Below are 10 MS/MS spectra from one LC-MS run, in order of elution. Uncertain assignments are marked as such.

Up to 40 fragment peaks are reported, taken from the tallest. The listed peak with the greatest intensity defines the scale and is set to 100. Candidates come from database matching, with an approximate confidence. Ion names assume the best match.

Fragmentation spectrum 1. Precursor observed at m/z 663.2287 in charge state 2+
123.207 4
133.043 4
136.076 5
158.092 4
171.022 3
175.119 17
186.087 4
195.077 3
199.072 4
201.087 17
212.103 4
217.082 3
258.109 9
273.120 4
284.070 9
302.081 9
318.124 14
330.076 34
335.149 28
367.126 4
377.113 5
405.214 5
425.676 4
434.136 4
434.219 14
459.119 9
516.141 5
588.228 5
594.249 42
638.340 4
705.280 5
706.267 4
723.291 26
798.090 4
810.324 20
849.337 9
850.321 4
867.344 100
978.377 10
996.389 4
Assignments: 133.043 immonium C(cam), 158.092 y1-17, 175.119 y1, 199.072 int SE-18, 201.087 int AE, 217.082 int SE, 258.109 int AEG, 302.081 a3, 318.124 y2-17, 330.076 b3, 335.149 y2, 377.113 int SEC[Carbamidomethyl], 434.136 int GSEC[Carbamidomethyl], 434.219 y3, 459.119 b4, 516.141 b5, 594.249 y4, 705.280 y5-18, 706.267 y5-17, 723.291 y5, 810.324 y6, 849.337 y7-18, 850.321 y7-17, 867.344 y7, 978.377 y8-18, 996.389 y8
Shortlist: {"C[Pyro-carbamidomethyl]DAEGSEC[Carbamidomethyl]VC[Carbamidomethyl]R": 0.70}

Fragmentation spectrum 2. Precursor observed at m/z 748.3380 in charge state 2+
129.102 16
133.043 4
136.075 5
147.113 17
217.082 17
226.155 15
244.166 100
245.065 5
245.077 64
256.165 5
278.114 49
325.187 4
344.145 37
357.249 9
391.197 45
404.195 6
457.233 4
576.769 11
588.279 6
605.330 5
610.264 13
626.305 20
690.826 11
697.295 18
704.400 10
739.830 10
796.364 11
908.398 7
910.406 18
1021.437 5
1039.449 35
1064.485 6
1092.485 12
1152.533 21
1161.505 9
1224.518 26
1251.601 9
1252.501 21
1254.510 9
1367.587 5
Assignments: nothing assigned
Shortlist: unidentified

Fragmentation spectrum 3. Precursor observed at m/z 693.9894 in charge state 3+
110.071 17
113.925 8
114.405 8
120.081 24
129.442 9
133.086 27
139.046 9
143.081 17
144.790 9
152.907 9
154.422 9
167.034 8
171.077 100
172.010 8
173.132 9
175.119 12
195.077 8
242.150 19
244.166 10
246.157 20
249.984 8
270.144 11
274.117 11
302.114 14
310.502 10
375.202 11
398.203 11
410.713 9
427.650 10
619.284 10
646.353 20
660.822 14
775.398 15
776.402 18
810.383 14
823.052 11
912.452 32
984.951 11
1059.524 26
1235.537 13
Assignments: 110.071 immonium H, 120.081 immonium F, 143.081 a2, 171.077 b2, 175.119 y1, 242.150 a3, 246.157 y2, 270.144 b3, 375.202 y3, 398.203 b4, 646.353 y6, 660.822 y11^2+, 775.398 y7, 912.452 y8, 1059.524 y9
Shortlist: {"[Delta:H(2)C(2)]-SGVQM[Oxidation]NTNFFHETGLEAR": 0.85}
Modifications: an acetaldehyde adduct on the N-terminus and oxidation on M5 | Theoretical neutral mass: 2078.9480 Da

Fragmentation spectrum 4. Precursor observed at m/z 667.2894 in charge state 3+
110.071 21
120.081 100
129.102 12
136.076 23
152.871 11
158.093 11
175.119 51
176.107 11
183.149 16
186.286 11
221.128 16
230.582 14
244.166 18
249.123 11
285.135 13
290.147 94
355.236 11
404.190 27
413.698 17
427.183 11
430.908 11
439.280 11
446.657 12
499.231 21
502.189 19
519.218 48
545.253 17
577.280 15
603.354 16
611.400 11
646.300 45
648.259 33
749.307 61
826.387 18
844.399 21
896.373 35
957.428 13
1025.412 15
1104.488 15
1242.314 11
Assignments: 110.071 immonium H, 120.081 immonium F, 136.076 immonium Y, 158.093 y1-17, 175.119 y1, 221.128 int FT-28, 249.123 int FT, 285.135 int HF, 290.147 y2, 413.698 b7-18^2+, 499.231 b4, 502.189 y4-17, 519.218 y4, 545.253 int PYHF, 646.300 b5, 648.259 y5, 749.307 y6, 826.387 b7-18, 844.399 b7, 896.373 y7, 957.428 b8-18, 1025.412 y8, 1104.488 b9
Shortlist: {"TPYHFPTMEFTENN[Deamidated]DR": 0.55, "TPYHFPTMEFTEN[Deamidated]NDR": 0.40}
The peaks do not settle the modification site.

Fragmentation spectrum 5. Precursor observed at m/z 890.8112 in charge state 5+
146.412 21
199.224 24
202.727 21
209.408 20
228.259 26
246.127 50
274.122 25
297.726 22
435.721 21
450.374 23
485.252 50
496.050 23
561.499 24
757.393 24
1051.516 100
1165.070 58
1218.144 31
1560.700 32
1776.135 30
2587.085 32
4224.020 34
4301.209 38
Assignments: 246.127 a2, 274.122 b2, 485.252 y3, 1051.516 y17^2+, 1165.070 y19^2+
Shortlist: {"C[Carbamidomethyl]LGGEWSRPQDC[Carbamidomethyl]ISTNC[Carbamidomethyl]VNLPTFEDAVLTDREKDFYR via the M+1 peak": 0.40, "C[Carbamidomethyl]LGGEWSRPQDC[Carbamidomethyl]ISTN[Deamidated]C[Carbamidomethyl]VNLPTFEDAVLTDREKDFYR": 0.15}
Either deamidation, or the instrument picked a heavier isotope.

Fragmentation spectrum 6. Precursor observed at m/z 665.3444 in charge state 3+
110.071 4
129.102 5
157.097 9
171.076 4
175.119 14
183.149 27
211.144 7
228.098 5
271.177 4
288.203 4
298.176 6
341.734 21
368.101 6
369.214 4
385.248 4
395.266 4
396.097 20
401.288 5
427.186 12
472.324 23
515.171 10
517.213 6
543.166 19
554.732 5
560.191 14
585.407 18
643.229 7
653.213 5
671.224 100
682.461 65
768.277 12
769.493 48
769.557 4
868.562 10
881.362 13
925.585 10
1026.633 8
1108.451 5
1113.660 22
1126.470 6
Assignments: 110.071 immonium H, 129.102 int GV-28, 157.097 int GV, 175.119 y1, 183.149 int PI-28, 211.144 int PI, 271.177 y2-17, 288.203 y2, 298.176 int PIS, 341.734 y6^2+, 368.101 a3, 369.214 int SPLA, 385.248 y7^2+, 395.266 int PLAL, 396.097 b3, 401.288 y3, 472.324 y4, 515.171 a4, 543.166 b4, 554.732 b10-18^2+, 585.407 y5, 643.229 a5, 653.213 b5-18, 671.224 b5, 682.461 y6, 768.277 b6, 769.493 y7, 868.562 y8, 881.362 b7, 925.585 y9, 1026.633 y10, 1108.451 b10-18, 1113.660 y11, 1126.470 b10
Shortlist: {"C[Pyro-carbamidomethyl]DHFQPISTGVSPLALIR": 0.70}

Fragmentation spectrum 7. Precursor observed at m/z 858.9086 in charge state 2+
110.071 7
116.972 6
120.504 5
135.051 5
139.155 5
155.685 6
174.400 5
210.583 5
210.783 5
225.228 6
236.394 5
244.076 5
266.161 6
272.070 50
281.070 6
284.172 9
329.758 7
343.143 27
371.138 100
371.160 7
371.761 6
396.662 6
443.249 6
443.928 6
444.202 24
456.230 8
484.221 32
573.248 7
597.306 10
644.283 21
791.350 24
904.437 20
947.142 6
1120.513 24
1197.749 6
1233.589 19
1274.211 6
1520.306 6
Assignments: 110.071 immonium H, 244.076 a2, 266.161 y2-18, 272.070 b2, 284.172 y2, 343.143 a3, 371.138 b3, 443.249 int LLSE, 444.202 y3, 456.230 a4, 484.221 b4, 573.248 y4, 597.306 b5, 644.283 y5, 791.350 y6, 904.437 y7, 1120.513 y9, 1233.589 y10
Shortlist: {"C[Carbamidomethyl]Q[Ammonia-loss]VLLSELFAEC[Carbamidomethyl]HK": 0.75}

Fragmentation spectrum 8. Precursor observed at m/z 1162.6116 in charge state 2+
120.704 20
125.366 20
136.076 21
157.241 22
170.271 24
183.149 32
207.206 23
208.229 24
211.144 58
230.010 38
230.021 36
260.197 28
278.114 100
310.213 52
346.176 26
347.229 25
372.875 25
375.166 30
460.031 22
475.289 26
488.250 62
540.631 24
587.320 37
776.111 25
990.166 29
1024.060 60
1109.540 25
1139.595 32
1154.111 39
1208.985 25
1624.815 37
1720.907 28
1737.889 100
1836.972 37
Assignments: 136.076 immonium Y, 183.149 int PL-28, 211.144 int PL, 260.197 y2, 278.114 b2, 310.213 int PLV, 347.229 y3, 375.166 b3, 475.289 y5, 488.250 b4, 587.320 b5, 1024.060 y20^2+, 1624.815 y16, 1737.889 y17, 1836.972 y18
Shortlist: {"YNPLVLENELNAAVSLSGASLK + a sodium ion in place of a proton (+21.982 Da) (site open)": 0.40}

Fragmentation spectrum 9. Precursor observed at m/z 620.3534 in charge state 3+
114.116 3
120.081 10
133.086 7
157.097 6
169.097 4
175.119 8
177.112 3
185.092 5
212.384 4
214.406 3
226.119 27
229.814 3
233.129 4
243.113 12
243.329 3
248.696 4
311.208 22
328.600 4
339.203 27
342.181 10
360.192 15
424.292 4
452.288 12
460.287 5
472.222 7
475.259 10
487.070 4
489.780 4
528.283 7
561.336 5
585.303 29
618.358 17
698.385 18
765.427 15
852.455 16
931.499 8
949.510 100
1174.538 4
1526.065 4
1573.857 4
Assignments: 120.081 immonium F, 157.097 int PS-28, 169.097 int PA, 175.119 y1, 185.092 int PS, 226.119 int PAG, 233.129 a2, 243.113 b2-18, 339.203 int PAGI, 342.181 b3-18, 360.192 b3, 452.288 int PAGIL, 460.287 y4, 475.259 y9^2+, 528.283 b5, 561.336 y5, 585.303 b6, 618.358 y6, 698.385 b7, 765.427 y7, 852.455 y8, 931.499 y9-18, 949.510 y9
Shortlist: {"[Delta:H(2)C(2)]-FSVPAGILVPSFGTLTAR": 0.90}
Modifications: an acetaldehyde adduct on the N-terminus | Theoretical neutral mass: 1858.0353 Da

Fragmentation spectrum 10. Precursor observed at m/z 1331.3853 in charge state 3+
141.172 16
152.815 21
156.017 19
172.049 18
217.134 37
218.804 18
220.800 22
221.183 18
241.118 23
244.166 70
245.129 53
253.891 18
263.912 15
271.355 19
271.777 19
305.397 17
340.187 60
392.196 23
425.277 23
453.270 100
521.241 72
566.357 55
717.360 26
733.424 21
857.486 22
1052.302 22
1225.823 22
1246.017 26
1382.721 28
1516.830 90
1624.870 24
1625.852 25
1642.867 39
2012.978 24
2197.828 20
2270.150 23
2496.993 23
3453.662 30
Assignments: 217.134 int PF-28, 241.118 b2, 244.166 y2, 245.129 int PF, 340.187 b3, 392.196 int PFF, 425.277 a4, 453.270 b4, 521.241 int PFFE, 566.357 b5, 733.424 y6, 1516.830 y14, 1624.870 b15-18, 1625.852 b15-17, 1642.867 b15
Shortlist: {"[Delta:H(2)C(2)]-VDVLIQYSKPEASSVPFFEITVPASQLTVSQFTLPK": 0.40}

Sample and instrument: Peptides were produced with trypsin as the protease. Mass spectrometer: Q Exactive.